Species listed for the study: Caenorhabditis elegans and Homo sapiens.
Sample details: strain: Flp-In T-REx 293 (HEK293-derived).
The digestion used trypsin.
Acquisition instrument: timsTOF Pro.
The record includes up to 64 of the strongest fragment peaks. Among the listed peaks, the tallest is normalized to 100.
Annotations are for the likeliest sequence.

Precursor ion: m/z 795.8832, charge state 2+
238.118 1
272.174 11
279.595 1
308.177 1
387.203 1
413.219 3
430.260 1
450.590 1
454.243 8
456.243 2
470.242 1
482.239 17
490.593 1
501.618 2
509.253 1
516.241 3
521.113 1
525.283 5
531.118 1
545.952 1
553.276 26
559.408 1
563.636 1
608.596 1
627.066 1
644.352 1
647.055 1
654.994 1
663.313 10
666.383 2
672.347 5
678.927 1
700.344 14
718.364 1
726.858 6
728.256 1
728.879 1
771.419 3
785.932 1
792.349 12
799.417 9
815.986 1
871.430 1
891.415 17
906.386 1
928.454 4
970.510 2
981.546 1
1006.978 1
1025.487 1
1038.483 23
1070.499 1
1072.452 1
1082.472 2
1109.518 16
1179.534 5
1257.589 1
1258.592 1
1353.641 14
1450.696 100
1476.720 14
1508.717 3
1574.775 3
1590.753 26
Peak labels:
272.17  y2
387.20  y3
516.24  y4
663.31  y5
792.35  y6
891.42  y7
1038.48  y8
1109.52  y9
1353.64  y11
1450.70  y12
238.12  b3
482.24  b5
553.28  b6
700.34  b7
799.42  b8
928.45  b9
454.24  a5
525.28  a6
672.35  a7
771.42  a8
1590.75  precursor
413.22  PPFA internal
Peptide call: [+26.0157]-GGPPFAFVEFEDPR
ID confidence: 90%
PTMs: an acetaldehyde adduct on the N-terminus; Calculated mass: 1589.7514 Da; Matched intensity: 80%; Protein: Serine/arginine-rich splicing factor 1 (SRSF1, Q07955); Residues whose order the peaks leave open: G1-G2, P4-F5, P13-R14